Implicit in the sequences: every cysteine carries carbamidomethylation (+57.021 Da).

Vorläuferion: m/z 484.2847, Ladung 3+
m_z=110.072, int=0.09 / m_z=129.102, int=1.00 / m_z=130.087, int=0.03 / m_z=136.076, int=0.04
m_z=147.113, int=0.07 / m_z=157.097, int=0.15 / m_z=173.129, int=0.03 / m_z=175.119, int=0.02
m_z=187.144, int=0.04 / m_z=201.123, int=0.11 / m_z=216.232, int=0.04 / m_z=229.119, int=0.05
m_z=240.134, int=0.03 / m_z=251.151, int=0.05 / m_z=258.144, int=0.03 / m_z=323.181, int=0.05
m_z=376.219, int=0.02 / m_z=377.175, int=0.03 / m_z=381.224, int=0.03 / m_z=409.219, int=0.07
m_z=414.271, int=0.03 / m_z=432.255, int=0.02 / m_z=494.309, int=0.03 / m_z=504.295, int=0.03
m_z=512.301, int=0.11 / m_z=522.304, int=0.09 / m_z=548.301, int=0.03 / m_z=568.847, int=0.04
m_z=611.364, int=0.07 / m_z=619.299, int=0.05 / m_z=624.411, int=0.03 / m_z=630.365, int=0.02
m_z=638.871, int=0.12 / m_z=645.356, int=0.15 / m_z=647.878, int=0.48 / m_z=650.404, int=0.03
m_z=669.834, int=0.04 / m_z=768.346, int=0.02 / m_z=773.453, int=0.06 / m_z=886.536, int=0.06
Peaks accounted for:
y1 +K: 147.11
y3 +TQ: 376.22
y5 +TA: 548.30
y6 +P: 645.36
y6²⁺: 323.18
y7 +K: 773.45
y8 +L: 886.54
y9²⁺ +H: 512.30
y10²⁺ +L: 568.85
y12²⁺ +GT: 647.88
y12³⁺: 432.26
b2 +GV: 157.10
y1-NH3: 130.09
y2-NH3: 258.14
y12-H2O²⁺: 638.87
a2: 129.10
int(LH): 251.15
int(GTLH): 409.22
imm. H: 110.07
Candidate sequences:
- GVGTLHLKPTATQK: confident
PTMs: none
Monoisotopic mass: 1449.8304 Da
Precursor mass error: +1.3 ppm
Matched intensity: 75%
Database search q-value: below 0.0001
Observed mass: 1449.832 Da
Order not fixed by the main ion series: G1-V2, G3-T4, T10-A11, T12-Q13

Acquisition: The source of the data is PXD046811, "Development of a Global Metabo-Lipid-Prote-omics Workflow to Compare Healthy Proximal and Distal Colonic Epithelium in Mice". Organism: Mus musculus. Sample details: genotype: wild type; health: healthy. Proteolysis: trypsin. Fragmentation: HCD; instrument: Q Exactive HF-X.